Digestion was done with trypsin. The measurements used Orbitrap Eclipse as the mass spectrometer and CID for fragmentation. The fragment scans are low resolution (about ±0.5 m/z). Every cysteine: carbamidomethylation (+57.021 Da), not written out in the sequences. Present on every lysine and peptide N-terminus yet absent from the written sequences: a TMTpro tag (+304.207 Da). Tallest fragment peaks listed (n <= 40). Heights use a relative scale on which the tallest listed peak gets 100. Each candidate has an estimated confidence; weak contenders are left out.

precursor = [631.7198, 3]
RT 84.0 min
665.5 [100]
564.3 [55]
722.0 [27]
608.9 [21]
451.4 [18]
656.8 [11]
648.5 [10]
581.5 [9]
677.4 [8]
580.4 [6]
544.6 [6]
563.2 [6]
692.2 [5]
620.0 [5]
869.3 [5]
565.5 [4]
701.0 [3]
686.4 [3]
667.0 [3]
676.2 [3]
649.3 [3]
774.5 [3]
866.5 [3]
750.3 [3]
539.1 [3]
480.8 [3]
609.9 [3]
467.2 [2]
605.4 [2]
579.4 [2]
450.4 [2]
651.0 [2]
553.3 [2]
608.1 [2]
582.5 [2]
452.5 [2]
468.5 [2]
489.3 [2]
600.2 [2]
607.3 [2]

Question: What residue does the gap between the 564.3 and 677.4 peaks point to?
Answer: Here the gap is 113.1, a match for leucine or isoleucine (L/I) with its residue mass of 113.1.

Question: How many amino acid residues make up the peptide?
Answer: The peptide has 11 residues.

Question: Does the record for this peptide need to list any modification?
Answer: No.

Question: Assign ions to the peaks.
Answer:
451.4: y1
564.3: y2
677.4: y3
581.5: b2
665.5: b9 2+
722.0: b10 2+
553.3: a2
452.5: y1 M+1
565.5: y2 M+1
582.5: b2 M+1

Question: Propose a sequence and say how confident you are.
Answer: YLPGPQQQIIK
Confidence in the match: secure, 99%
Other possibilities: n/a

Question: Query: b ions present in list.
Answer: b2, b9 and b10.

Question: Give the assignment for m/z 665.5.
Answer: m/z 665.5 corresponds to b9 2+, i.e. the first 9 residues (YLPGPQQQI), charge 2+.